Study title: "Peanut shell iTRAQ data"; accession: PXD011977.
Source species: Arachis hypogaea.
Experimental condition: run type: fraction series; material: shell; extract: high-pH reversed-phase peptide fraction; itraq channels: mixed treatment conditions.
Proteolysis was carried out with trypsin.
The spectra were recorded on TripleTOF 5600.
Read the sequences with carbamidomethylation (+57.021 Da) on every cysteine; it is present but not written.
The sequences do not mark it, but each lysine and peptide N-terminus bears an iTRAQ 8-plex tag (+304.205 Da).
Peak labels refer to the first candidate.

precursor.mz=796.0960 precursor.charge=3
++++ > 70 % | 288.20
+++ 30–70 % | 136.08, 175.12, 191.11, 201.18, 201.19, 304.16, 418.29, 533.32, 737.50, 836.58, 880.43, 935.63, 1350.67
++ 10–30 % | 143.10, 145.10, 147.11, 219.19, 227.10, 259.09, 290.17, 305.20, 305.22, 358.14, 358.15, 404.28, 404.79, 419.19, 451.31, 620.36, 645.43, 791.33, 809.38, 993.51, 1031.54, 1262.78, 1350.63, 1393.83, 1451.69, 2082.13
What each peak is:
175.12 → y1 +R
288.20 → y2 +L
809.38 → y6
880.43 → y7 +A
993.51 → y8 +L
1350.67 → y11 +PEM
1451.69 → y12 +T
737.50 → b1 +K
836.58 → b2 +V
935.63 → b3 +V
1262.78 → b6 +TPE
1393.83 → b7 +M
2082.13 → b13-NH3
227.10 → internal-PE
358.14 → internal-PEM
305.20 → tag ion
First choice: KVVTPEMLAFMQDLR - 0.99
Monoisotopic mass: 2385.3374 Da
Mass error: -29.8 ppm
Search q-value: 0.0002
Neutral mass: 2385.266 Da